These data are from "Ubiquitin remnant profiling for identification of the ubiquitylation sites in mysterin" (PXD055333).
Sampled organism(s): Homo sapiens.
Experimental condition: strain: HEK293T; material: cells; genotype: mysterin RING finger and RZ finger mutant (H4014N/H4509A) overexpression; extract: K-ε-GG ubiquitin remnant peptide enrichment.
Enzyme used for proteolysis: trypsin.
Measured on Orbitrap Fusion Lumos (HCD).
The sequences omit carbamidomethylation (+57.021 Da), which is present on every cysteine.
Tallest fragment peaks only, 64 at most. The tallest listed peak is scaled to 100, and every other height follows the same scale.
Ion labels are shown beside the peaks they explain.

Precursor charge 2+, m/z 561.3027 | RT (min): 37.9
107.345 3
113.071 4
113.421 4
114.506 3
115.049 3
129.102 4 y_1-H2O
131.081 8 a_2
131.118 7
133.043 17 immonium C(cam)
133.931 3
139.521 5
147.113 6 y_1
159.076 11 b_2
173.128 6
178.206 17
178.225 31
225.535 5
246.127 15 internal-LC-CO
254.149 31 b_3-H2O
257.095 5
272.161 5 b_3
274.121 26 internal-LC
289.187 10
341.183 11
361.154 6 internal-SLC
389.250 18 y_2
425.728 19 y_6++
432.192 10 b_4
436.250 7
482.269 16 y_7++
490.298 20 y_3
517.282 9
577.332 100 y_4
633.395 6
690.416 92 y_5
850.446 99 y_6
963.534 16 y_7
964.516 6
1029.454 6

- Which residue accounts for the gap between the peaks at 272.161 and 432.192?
  The observed gap, 160.031, agrees with the residue mass of cysteine (C) with carbamidomethylation, 160.031.

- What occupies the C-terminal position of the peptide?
  Lysine (K).

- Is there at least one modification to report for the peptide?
  Yes, the following: a diglycine remnant of ubiquitin on K8.

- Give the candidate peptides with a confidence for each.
  ASLCISTK(+114.04)K (98%)